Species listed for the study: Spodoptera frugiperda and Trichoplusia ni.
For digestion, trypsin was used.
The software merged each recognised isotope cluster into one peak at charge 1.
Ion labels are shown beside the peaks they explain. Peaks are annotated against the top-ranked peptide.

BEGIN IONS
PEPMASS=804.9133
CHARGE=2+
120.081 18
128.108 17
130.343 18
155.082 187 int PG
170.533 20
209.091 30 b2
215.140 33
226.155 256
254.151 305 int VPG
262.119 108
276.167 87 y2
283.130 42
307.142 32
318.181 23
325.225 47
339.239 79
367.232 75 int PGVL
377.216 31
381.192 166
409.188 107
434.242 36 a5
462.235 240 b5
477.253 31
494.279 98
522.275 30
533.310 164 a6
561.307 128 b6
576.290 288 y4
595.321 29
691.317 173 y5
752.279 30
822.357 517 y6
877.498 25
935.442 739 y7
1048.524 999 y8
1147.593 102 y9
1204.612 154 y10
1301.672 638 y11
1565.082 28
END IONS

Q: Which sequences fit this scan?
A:
* [Gln->pyro-Glu]-QPVPGVLLMDYHTR: firm, 99%

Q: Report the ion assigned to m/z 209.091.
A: m/z 209.091 represents b2, namely the first 2 residues (QP), charge 1+.

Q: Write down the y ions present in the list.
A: y2, y4, y5, y6, y7, y8, y9, y10 and y11.

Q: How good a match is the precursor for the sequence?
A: Referenced to the computed m/z of 804.9138, the error is -0.6 ppm.

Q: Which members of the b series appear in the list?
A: b2, b5 and b6.